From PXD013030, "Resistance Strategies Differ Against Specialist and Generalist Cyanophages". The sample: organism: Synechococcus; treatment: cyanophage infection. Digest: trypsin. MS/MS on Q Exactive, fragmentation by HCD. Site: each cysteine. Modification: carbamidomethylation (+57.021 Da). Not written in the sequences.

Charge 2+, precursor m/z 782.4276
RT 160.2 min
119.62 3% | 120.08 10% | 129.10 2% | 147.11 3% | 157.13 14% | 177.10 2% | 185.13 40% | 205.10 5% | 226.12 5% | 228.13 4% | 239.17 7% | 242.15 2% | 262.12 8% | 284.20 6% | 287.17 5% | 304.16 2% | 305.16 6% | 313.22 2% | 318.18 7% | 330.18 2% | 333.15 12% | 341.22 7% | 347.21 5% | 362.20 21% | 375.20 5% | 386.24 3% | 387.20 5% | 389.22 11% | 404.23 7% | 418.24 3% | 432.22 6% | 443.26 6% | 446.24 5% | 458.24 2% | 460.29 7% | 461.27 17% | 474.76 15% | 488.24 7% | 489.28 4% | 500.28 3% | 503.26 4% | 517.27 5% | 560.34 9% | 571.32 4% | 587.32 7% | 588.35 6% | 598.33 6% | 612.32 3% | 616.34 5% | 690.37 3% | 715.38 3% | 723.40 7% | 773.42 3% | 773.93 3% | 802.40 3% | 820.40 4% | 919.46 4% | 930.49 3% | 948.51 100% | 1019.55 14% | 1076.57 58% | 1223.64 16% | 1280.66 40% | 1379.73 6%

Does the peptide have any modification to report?
No.

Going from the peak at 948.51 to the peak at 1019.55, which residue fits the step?
Delta = 71.04; match: alanine (A) (residue mass 71.04).

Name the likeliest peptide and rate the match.
  LAVGFGAPQYVVSQK, probability 99%

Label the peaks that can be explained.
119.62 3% [unknown] | 120.08 10% [Imm-F] | 129.10 2% [y1-H2O] | 147.11 3% [y1] | 157.13 14% [a2] | 177.10 2% [int(GF-CO)] | 185.13 40% [b2] | 205.10 5% [int(GF)] | 226.12 5% [int(PQ)] | 228.13 4% [int(AVG)] | 239.17 7% [unknown] | 242.15 2% [unknown] | 262.12 8% [int(GFG)] | 284.20 6% [b3] | 287.17 5% [unknown] | 304.16 2% [int(VGF)] | 305.16 6% [unknown] | 313.22 2% [a4] | 318.18 7% [unknown] | 330.18 2% [unknown] | 333.15 12% [int(GFGA)] | 341.22 7% [b4] | 347.21 5% [unknown] | 362.20 21% [y3] | 375.20 5% [int(AVGF)] | 386.24 3% [unknown] | 387.20 5% [unknown] | 389.22 11% [unknown] | 404.23 7% [unknown] | 418.24 3% [unknown] | 432.22 6% [unknown] | 443.26 6% [y4-H2O] | 446.24 5% [unknown] | 458.24 2% [unknown] | 460.29 7% [unknown] | 461.27 17% [y4] | 474.76 15% [y8 2+] | 488.24 7% [unknown] | 489.28 4% [unknown] | 500.28 3% [unknown] | 503.26 4% [unknown] | 517.27 5% [unknown] | 560.34 9% [y5] | 571.32 4% [unknown] | 587.32 7% [int(PQYVV)] | 588.35 6% [a7] | 598.33 6% [b7-H2O] | 612.32 3% [y11 2+] | 616.34 5% [b7] | 690.37 3% [y13 2+] | 715.38 3% [unknown] | 723.40 7% [y6] | 773.42 3% [precursor-H2O 2+] | 773.93 3% [precursor-H2O 2+ isotope] | 802.40 3% [unknown] | 820.40 4% [unknown] | 919.46 4% [unknown] | 930.49 3% [y8-H2O] | 948.51 100% [y8] | 1019.55 14% [y9] | 1076.57 58% [y10] | 1223.64 16% [y11] | 1280.66 40% [y12] | 1379.73 6% [y13]

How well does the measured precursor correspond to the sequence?
The m/z calculates to 782.4301, so the error is -3.2 ppm.

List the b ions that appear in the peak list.
b2, b3, b4 and b7.

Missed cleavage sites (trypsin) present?
None were missed.